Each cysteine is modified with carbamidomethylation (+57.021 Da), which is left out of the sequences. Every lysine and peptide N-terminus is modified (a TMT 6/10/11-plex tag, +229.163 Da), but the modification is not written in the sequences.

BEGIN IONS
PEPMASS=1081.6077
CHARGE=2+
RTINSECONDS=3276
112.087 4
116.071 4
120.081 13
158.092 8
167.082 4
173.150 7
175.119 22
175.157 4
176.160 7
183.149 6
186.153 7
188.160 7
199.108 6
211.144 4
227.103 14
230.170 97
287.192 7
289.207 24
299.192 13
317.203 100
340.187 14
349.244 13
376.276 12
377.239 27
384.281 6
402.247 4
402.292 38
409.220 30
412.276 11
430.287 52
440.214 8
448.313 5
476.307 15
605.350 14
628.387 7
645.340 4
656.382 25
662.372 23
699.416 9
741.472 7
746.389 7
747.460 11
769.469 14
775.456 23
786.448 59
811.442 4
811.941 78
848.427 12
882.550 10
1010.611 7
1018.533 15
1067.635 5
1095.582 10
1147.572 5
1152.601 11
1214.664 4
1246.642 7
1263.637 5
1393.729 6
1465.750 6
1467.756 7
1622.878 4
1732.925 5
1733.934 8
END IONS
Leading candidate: SIPELLQGPPDSPSLGVAR
Estimated confidence: 99%
Also possible: none found
PTMs: only the fixed ones | Molecular formula: C93[13C]4H161N24[15N]O30 | Calculated monoisotopic mass: 2161.1946 Da | Precursor mass error: +2.9 ppm | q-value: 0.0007 | Taxon: Mus musculus | Residues the ladder does not order: P3-E4, P9-D11, P13-L15, G16-A18
Ion assignments: imm R-NH3 (112.09); y1-NH3+ (158.09); y1+ (175.12); internal IP-CO (183.15); internal PE-CO (199.11); internal IP (211.14); internal PE (227.10); intact tag (230.17); a1+ (289.21); b1+ (317.20); internal IPE (340.19); y4+ (402.25); a2+ (402.29); b2-H2O+ (412.28); b2+ (430.29); a4+ (628.39); b4+ (656.38); y7+ (699.42); a5+ (741.47); b5+ (769.47); y8+ (786.45); b6+ (882.55); b7+ (1010.61); b8+ (1067.64); y11+ (1095.58); y12+ (1152.60); y13-NH3+ (1263.64); y17+ (1732.93); y17+ isotope (1733.93)

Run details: The sample under study is from Mus musculus. The sample: strain: C57BL/6 background; material: tibialis anterior muscle; health: mixed: healthy and Duchenne muscular dystrophy models; time: 80 weeks of age; multiplexed genotypes: wild type, mdx, mdx52 (3 mice each); fraction: IEF fraction 35. For digestion, trypsin was used. The fragmentation method was HCD, and the measurements were made on Q Exactive.